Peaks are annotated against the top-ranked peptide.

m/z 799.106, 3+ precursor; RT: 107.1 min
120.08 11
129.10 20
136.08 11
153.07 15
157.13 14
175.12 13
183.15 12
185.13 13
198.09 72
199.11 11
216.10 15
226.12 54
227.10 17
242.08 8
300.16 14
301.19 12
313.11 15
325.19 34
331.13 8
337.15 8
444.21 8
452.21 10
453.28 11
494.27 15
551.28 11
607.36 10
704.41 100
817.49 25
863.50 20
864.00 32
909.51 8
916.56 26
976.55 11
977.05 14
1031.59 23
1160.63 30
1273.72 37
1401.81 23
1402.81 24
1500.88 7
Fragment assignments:
175.12 → y1 +R
494.27 → y4 +AFT
607.36 → y5 +L
704.41 → y6 +P
817.49 → y7 +L
916.56 → y8 +V
1031.59 → y9 +D
1160.63 → y10 +E
1273.72 → y11 +L
1401.81 → y12 +K
1500.88 → y13 +V
863.50 → y15^2 +PQ
976.55 → y17^2 +PE
216.10 → b3 +GSA
444.21 → b5 +LD
198.09 → b3-H2O
157.13 → int. AL-CO
185.13 → int. AL
199.11 → int. PE-CO
226.12 → int. PQ
227.10 → int. PE
300.16 → int. ALD
325.19 → int. PQV
452.21 → int. PEPQ
453.28 → int. PQVK
551.28 → int. PEPQV
120.08 → imm. F
864.00 → y15^2 isotope
977.05 → y17^2 isotope
1402.81 → y12 isotope
Putative peptide: GSALDPEPQVKLEDVLPLAFTR
Match confidence: very strong
Formula: C108H175N27O34
Calculated mass: 2394.2795 Da
Matched intensity: 86%
Cleavages seen: 14 of 21
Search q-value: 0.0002
Protein match: Heterochromatin protein 1-binding protein 3 (Hp1bp3, Q3TEA8)
Species: Mus musculus
Precursor neutral mass: 2394.296 Da

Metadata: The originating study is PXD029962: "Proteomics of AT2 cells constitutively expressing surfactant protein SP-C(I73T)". The analysed material came from Mus musculus. Conditions of this sample: strain: C57BL/6J; material: isolated lung alveolar type 2 cells; genotype: wild type (WT/CreERT). Digestion was done with trypsin. Fragmentation: HCD; instrument: Q Exactive HF.